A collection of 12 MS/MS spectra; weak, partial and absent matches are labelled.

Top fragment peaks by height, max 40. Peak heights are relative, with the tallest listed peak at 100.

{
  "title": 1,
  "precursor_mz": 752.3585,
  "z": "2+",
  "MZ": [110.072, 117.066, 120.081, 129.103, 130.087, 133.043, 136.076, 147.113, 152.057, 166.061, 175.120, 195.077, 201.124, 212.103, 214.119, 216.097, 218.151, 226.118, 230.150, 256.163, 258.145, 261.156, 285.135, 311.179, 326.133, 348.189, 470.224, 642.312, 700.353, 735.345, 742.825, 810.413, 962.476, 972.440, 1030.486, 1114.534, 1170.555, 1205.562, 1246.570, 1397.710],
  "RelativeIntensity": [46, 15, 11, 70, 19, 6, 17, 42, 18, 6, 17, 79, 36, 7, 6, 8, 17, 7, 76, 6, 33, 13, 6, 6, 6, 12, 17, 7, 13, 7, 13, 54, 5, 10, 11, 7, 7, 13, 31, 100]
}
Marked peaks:
* 147.113 = y1 +K
* 810.413 = y7
* 1246.570 = y11
* 258.145 = b2 +(+57.02)-SL
* 129.103 = y1-H2O
* 130.087 = y1-NH3
* 117.066 = a1
* 230.150 = a2
* 110.072 = imm. H
* 136.076 = imm. Y
Candidate: (+57.02)-SLSEGYPTAQHEK
Confidence in the match: very low, 25%
Lower-ranked matches: SLSE(+57.02)GYPTAQHEK - very low, 5%; other - moderate, 70%
The doubt is over which residue is modified.
Measured neutral mass: 1502.702 Da

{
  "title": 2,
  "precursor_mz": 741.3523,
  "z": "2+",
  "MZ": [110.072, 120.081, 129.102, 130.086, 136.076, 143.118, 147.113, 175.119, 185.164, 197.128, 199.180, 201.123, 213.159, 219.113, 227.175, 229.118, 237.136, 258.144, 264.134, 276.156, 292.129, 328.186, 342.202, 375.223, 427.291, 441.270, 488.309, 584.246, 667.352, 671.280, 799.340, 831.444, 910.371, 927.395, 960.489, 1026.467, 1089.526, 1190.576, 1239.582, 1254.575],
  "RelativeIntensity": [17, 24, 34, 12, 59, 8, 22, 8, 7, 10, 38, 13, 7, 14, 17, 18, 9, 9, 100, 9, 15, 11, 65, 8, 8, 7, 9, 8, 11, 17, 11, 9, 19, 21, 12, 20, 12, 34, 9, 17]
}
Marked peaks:
* 147.113 = y1 +K
* 276.156 = y2 +E
* 375.223 = y3 +V
* 488.309 = y4 +L
* 831.444 = y7 +DLD
* 960.489 = y8 +E
* 1089.526 = y9 +E
* 1190.576 = y10 +T
* 292.129 = b2 +(+57.02)-AY
* 129.102 = y1-H2O
* 130.086 = y1-NH3
* 258.144 = y2-H2O
* 264.134 = a2
* 185.164 = LV-CO internal
* 201.123 = DL-CO internal
* 213.159 = LV internal
* 229.118 = DL internal
* 328.186 = DLV internal
* 342.202 = LDL internal
* 441.270 = LDLV internal
* 136.076 = imm. Y
Candidate: (+57.02)-AYTEEDLDLVEK
Confidence in the match: moderate, 65%
Lower-ranked matches: other - very low, 35%
Measured neutral mass: 1480.690 Da

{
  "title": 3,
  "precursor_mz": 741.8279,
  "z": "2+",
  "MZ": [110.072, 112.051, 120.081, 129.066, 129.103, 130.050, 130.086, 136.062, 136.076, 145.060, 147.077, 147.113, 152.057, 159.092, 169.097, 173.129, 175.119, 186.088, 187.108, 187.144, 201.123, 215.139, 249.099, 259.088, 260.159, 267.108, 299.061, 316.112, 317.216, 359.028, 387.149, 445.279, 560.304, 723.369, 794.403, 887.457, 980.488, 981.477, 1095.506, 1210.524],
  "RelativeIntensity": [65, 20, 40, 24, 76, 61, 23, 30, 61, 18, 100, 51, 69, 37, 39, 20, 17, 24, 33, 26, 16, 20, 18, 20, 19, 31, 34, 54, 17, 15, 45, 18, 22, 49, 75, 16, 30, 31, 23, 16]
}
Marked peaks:
* 147.113 = y1 +K
* 317.216 = y3 +GI
* 445.279 = y4 +Q
* 560.304 = y5 +D
* 723.369 = y6 +Y
* 794.403 = y7 +A
* 980.488 = y8 +W
* 1095.506 = y9 +D
* 1210.524 = y10 +D
* 129.066 = b2 +AG
* 186.088 = b3 +G
* 129.103 = y1-H2O
* 130.086 = y1-NH3
* 136.076 = imm. Y
* 159.092 = imm. W
Candidate: AGGSDDWAYDQGIK
Confidence in the match: very high, 99%
Lower-ranked matches: none
Calculated monoisotopic mass: 1481.6423 Da
Error: -0.7 ppm
Measured neutral mass: 1481.641 Da

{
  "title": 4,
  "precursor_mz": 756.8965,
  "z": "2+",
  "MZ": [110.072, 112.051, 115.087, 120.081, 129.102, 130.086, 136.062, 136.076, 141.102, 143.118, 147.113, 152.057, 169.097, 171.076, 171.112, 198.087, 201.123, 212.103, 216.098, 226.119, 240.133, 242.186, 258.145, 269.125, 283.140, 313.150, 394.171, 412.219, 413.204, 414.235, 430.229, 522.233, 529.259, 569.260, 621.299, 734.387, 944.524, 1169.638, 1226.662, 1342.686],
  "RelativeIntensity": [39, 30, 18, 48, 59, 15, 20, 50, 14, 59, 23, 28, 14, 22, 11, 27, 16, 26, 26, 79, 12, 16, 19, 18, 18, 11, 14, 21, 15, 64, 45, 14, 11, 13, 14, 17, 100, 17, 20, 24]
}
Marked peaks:
* 147.113 = y1 +K
* 394.171 = y3 +SC(+57.02)
* 522.233 = y4 +Q
* 621.299 = y5 +V
* 734.387 = y6 +L
* 944.524 = y8 +PL
* 1169.638 = y10 +PQ
* 1226.662 = y11 +G
* 216.098 = b2 +(+57.02)-AS
* 569.260 = b6
* 129.102 = y1-H2O
* 130.086 = y1-NH3
* 198.087 = b2-H2O
* 269.125 = b3-H2O
* 226.119 = AGP internal
* 283.140 = GPQ internal
* 313.150 = SAGP internal
Candidate: (+57.02)-ASAGPQPLLVQSC(+57.02)K
Confidence in the match: moderate, 65%
Lower-ranked matches: other - very low, 35%
Measured neutral mass: 1511.778 Da

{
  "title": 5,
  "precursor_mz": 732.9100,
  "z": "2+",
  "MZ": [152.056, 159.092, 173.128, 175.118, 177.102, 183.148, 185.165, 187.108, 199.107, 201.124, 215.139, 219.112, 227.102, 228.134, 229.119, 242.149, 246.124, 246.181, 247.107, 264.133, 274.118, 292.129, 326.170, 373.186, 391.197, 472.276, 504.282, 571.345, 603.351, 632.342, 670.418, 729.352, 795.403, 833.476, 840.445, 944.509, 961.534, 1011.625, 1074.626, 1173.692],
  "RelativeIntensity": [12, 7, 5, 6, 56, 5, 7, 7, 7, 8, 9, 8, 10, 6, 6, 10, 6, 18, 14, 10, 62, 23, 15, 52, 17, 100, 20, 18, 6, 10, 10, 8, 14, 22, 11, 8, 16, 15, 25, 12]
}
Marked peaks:
* 246.181 = y2 +VK
* 472.276 = y4 +PE
* 571.345 = y5 +V
* 670.418 = y6 +V
* 833.476 = y7 +Y
* 961.534 = y8 +Q
* 1074.626 = y9 +L
* 1173.692 = y10 +V
* 292.129 = b2 +(+57.02)-FS
* 391.197 = b3 +V
* 504.282 = b4 +L
* 632.342 = b5 +Q
* 795.403 = b6 +Y
* 944.509 = y8-NH3
* 274.118 = b2-H2O
* 373.186 = b3-H2O
* 177.102 = a1
* 264.133 = a2
* 187.108 = SV internal
* 199.107 = PE-CO internal
* 201.124 = EV-CO internal
* 227.102 = PE internal
* 229.119 = EV internal
* 242.149 = LQ internal
* 326.170 = VPE internal
Candidate: (+57.02)-FSVLQYVVPEVK
Confidence in the match: moderate, 75%
Lower-ranked matches: other - very low, 25%
Measured neutral mass: 1463.805 Da

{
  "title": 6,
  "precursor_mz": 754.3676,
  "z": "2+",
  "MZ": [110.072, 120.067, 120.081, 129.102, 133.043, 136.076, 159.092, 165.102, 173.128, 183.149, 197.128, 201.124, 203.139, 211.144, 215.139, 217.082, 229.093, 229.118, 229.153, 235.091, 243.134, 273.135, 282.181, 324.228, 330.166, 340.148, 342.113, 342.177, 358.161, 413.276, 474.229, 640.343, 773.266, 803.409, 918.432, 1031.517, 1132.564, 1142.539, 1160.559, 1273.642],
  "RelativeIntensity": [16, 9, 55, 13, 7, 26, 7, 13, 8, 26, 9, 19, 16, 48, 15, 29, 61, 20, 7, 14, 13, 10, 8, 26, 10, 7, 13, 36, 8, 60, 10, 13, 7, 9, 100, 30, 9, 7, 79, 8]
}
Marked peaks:
* 120.067 = y1 +T
* 235.091 = y2 +D
* 640.343 = b6
* 803.409 = b7 +Y
* 918.432 = b8 +D
* 1031.517 = b9 +I
* 1160.559 = b10 +E
* 1273.642 = b11 +I
* 217.082 = y2-H2O
* 330.166 = y3-H2O
* 1142.539 = b10-H2O
* 1132.564 = a10
* 340.148 = DIE-H2O internal
* 358.161 = DIE internal
* 136.076 = imm. Y
Candidate: RPTGEVYDIEIDT
Confidence in the match: very high, 99%
Lower-ranked matches: none
Calculated monoisotopic mass: 1506.7202 Da
Error: +0.3 ppm
Measured neutral mass: 1506.721 Da

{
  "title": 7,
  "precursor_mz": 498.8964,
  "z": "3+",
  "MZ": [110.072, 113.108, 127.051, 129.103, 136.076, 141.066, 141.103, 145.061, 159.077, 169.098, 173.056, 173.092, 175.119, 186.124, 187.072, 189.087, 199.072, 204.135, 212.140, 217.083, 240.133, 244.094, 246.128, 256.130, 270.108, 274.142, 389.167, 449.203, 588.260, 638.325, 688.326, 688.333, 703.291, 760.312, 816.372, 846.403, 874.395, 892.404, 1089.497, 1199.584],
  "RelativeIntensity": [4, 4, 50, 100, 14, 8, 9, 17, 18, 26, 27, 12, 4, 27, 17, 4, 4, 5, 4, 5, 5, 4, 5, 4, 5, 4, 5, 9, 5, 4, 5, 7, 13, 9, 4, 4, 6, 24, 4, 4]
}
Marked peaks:
* 175.119 = y1 +R
Candidate: KDDAGASTAN(+0.98)VSSDR
Confidence in the match: very low, 25%
Lower-ranked matches: KDDAGASTANVSSDR isolated at M+1 - very low, 25%; ATTDGGDGTSSEQIR - very low, 10%; other - low, 40%
Measured neutral mass: 1493.667 Da

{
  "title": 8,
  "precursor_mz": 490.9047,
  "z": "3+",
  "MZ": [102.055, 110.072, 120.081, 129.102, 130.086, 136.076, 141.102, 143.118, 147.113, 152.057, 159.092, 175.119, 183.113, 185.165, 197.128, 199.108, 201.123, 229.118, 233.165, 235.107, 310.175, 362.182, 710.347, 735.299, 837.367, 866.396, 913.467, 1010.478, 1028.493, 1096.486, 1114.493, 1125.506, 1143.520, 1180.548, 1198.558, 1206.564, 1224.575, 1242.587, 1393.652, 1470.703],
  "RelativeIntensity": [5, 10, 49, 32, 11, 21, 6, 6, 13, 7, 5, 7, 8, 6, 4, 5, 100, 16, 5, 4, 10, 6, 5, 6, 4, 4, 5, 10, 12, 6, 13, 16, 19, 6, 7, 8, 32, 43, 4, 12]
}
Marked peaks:
* 147.113 = y1 +K
* 1242.587 = y9
* 229.118 = b2 +DL
* 129.102 = y1-H2O
* 130.086 = y1-NH3
* 1224.575 = y9-H2O
* 201.123 = a2
* 1470.703 = parent
* 102.055 = imm. E
* 120.081 = imm. F
* 136.076 = imm. Y
Candidate: DLEEDLYE(+57.02)LFK
Confidence in the match: very low, 10%
Lower-ranked matches: DLEE(+57.02)DLYELFK - very low, 5%; DLE(+57.02)EDLYELFK - very low, 5%; DLEED(+57.02)LYELFK - very low, 5%; other - moderate, 75%
The doubt is over which residue is modified.
Measured neutral mass: 1469.692 Da

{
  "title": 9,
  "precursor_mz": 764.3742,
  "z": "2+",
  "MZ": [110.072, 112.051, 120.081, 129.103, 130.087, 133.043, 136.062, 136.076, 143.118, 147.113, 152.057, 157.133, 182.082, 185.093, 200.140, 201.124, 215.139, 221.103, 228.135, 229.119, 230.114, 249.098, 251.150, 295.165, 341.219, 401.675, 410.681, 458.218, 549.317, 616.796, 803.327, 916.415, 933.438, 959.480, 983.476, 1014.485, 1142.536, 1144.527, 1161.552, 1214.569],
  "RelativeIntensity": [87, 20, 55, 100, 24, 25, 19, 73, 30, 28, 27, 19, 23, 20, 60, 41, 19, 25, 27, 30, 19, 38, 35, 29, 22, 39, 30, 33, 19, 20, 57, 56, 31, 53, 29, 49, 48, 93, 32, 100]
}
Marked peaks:
* 251.150 = b2 +IH
* 549.317 = b5 +NLA
* 110.072 = imm. H
* 133.043 = imm. C(cam)
Candidate: IHNLALNC(+57.02)C(+57.02)TQLA
Confidence in the match: very low, 35%
Lower-ranked matches: other - moderate, 65%
Measured neutral mass: 1526.734 Da

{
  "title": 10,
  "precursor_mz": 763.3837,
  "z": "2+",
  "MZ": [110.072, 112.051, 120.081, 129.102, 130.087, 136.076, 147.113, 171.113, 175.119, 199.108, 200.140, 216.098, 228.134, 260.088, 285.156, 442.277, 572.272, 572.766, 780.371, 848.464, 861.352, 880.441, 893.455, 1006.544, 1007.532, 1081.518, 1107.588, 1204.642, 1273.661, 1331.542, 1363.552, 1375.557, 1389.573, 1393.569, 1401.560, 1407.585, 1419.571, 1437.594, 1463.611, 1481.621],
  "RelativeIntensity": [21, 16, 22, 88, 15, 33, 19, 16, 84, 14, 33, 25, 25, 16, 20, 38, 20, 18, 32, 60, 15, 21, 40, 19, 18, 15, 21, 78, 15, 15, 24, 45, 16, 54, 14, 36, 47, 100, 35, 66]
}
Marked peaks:
* 147.113 = y1 +K
* 1007.532 = y8
* 228.134 = b2 +(+57.02)-VA
* 285.156 = b3 +G
* 130.087 = y1-NH3
* 572.272 = b6-H2O
* 129.102 = a1
* 200.140 = a2
* 136.076 = imm. Y
Candidate: (+57.02)-VAGYAAQLEQYQK
Confidence in the match: very low, 30%
Lower-ranked matches: other - moderate, 70%
Measured neutral mass: 1524.753 Da

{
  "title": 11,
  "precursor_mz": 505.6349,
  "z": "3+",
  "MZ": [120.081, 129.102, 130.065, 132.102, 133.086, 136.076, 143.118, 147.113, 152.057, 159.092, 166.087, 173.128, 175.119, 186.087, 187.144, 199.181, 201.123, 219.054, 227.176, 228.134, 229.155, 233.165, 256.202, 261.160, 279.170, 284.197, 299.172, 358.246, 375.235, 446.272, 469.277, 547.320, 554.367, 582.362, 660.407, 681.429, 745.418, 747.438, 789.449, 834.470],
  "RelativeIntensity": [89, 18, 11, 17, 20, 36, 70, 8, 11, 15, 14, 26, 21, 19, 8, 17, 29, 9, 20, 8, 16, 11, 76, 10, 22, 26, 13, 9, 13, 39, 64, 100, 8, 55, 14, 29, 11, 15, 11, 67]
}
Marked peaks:
* 175.119 = y1 +R
* 375.235 = y3 +SL
* 446.272 = y4 +A
* 547.320 = y5 +T
* 660.407 = y6 +I
* 747.438 = y7 +S
* 834.470 = y8 +S
* 284.197 = b2 +(+57.02)-LI
* 469.277 = b4 +GQ
* 582.362 = b5 +I
* 681.429 = b6 +V
* 143.118 = a1
* 256.202 = a2
* 554.367 = a5
* 173.128 = SI-CO internal
* 186.087 = GQ internal
* 201.123 = SI internal
* 299.172 = IGQ internal
Candidate: (+57.02)-LIGQIVSSITASLR
Confidence in the match: low, 60%
Lower-ranked matches: other - low, 40%
Measured neutral mass: 1513.883 Da

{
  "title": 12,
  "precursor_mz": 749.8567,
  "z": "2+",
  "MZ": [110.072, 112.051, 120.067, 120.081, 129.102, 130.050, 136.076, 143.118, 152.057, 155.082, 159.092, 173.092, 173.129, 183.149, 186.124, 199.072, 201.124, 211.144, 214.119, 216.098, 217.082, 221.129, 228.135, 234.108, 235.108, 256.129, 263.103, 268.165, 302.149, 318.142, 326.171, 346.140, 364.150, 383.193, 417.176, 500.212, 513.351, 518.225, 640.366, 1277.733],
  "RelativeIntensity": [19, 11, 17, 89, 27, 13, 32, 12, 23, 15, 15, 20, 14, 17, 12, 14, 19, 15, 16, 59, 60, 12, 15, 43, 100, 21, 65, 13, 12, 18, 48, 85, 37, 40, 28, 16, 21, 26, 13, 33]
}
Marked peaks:
* 120.067 = y1 +T
* 234.108 = y2 +N
* 263.103 = b2 +DF
* 364.150 = b3 +T
* 216.098 = y2-H2O
* 217.082 = y2-NH3
* 346.140 = b3-H2O
* 417.176 = b4-H2O
* 518.225 = b5-H2O
* 235.108 = a2
* 155.082 = GP internal
* 173.092 = TA internal
* 173.129 = SL-CO internal
* 183.149 = PL-CO internal
* 201.124 = SL internal
* 211.144 = PL internal
* 228.135 = LN internal
* 268.165 = GPL internal
* 302.149 = FGP internal
* 326.171 = PLD internal
* 383.193 = GPLD internal
* 120.081 = imm. F
Candidate: DFTATFGPLDSLNT
Confidence in the match: high, 85%
Lower-ranked matches: other - very low, 15%
Calculated monoisotopic mass: 1497.6987 Da
Error: +0.1 ppm
Measured neutral mass: 1497.699 Da

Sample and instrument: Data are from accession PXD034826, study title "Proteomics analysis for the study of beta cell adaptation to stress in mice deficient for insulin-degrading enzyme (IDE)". The sample was sourced from Mus musculus. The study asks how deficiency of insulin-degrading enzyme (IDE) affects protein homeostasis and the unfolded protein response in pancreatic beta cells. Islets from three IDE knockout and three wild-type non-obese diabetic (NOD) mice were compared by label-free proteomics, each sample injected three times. Proteins were proteolysed with trypsin. The measurements were made on timsTOF. Fragment peaks have been charge-reduced to 1+ wherever their charge could be determined.